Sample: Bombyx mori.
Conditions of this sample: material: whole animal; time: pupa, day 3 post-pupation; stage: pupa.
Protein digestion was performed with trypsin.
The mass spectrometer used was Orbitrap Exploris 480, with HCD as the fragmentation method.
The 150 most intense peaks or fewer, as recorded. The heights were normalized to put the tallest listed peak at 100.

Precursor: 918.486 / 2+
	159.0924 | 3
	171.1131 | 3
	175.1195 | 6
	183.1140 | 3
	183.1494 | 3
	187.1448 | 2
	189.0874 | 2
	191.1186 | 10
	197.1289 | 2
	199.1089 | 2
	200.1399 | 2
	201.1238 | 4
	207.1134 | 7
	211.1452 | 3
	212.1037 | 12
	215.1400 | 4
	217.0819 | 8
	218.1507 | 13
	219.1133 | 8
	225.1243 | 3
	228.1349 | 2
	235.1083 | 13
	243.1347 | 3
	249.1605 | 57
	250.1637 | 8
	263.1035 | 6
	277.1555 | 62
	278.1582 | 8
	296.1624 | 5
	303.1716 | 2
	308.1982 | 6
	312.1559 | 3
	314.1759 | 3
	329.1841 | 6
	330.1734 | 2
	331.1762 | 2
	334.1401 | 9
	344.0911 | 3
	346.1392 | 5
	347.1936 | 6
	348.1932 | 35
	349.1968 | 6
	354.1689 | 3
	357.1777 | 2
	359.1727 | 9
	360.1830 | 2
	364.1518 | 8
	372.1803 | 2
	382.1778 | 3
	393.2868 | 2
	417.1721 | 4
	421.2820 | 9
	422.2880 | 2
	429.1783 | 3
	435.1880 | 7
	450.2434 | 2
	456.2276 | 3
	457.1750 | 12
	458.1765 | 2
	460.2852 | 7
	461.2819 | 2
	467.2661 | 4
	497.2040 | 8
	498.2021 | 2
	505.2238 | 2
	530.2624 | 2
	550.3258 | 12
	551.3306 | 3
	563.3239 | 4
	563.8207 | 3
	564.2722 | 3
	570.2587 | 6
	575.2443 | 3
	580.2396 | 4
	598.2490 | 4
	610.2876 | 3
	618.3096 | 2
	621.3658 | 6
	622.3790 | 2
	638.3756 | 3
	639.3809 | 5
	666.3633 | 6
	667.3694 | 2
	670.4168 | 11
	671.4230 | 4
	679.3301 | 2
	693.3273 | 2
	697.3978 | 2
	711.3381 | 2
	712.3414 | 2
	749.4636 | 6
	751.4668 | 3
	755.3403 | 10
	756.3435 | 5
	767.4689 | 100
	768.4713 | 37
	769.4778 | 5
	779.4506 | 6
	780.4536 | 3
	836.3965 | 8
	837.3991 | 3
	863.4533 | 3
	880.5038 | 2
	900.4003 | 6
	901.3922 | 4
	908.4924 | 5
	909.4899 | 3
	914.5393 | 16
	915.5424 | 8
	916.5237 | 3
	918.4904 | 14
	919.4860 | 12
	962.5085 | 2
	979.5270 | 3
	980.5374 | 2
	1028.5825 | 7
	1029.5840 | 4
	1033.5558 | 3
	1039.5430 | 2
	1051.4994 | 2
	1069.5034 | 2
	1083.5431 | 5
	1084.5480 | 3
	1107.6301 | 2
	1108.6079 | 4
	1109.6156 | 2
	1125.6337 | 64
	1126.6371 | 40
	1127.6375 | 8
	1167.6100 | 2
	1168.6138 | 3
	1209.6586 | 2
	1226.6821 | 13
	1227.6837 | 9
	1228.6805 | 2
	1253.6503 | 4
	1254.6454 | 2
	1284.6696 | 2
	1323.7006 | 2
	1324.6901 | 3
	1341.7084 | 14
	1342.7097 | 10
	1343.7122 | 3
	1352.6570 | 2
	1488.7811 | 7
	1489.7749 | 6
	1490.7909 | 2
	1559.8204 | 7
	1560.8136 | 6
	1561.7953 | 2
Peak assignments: 171.1131 internal TP-28, 183.1494 internal PL-28, 189.0874 internal DT-28, 191.1186 internal AF-28, 199.1089 internal TP, 200.1399 y2-18, 201.1238 y2-17, 207.1134 internal YA-28, 211.1452 internal PL, 212.1037 internal PN, 215.1400 internal LE-28, 217.0819 internal DT, 218.1507 y2, 219.1133 internal AF, 225.1243 internal LE-18, 235.1083 internal YA, 243.1347 internal LE, 249.1605 a2, 250.1637 a2 isotope, 263.1035 internal FD, 277.1555 b2, 278.1582 b2 isotope, 308.1982 internal PPL, 329.1841 y3-18, 334.1401 internal AFD, 346.1392 internal FDT-18, 347.1936 y3, 348.1932 b3, 349.1968 b3 isotope, 359.1727 internal PNF, 364.1518 internal FDT, 382.1778 internal YAF, 421.2820 internal PPLL, 422.2880 internal PPLL isotope, 435.1880 internal AFDT, 456.2276 internal PNFP, 497.2040 internal YAFD, 550.3258 internal PPLLE, 551.3306 internal PPLLE isotope, 563.3239 y10(2+), 563.8207 y10(2+) isotope, 610.2876 b5, 621.3658 internal PPLLEA, 666.3633 internal PNFPPL, 667.3694 internal PNFPPL isotope, 670.4168 y6, 671.4230 y6 isotope, 693.3273 b6-18, 711.3381 b6, 712.3414 b6 isotope, 749.4636 y7-18, 767.4689 y7, 768.4713 y7 isotope, 769.4778 y7 2nd isotope, 914.5393 y8, 915.5424 y8 isotope, 918.4904 parent(2+), 1028.5825 y9, 1029.5840 y9 isotope, 1051.4994 b9-18, 1069.5034 b9, 1107.6301 y10-18, 1108.6079 y10-17, 1109.6156 y10-17 isotope, 1125.6337 y10, 1126.6371 y10 isotope, 1127.6375 y10 2nd isotope, 1209.6586 y11-17, 1226.6821 y11, 1227.6837 y11 isotope, 1228.6805 y11 2nd isotope, 1323.7006 y12-18, 1324.6901 y12-17, 1341.7084 y12, 1342.7097 y12 isotope, 1343.7122 y12 2nd isotope, 1488.7811 y13, 1489.7749 y13 isotope, 1490.7909 y13 2nd isotope, 1559.8204 y14, 1560.8136 y14 isotope
Leading candidate: IYAFDTPNFPPLLEAK (0.99)
Modified residues: none
Elemental formula: C89H130N18O24
Matched intensity: 77%
Bond coverage: 11 of 15
Taxon: Bombyx mori
Neutral mass: 1834.957 Da
Order not fixed by the main ion series: I1-Y2, P11-L13, A15-K16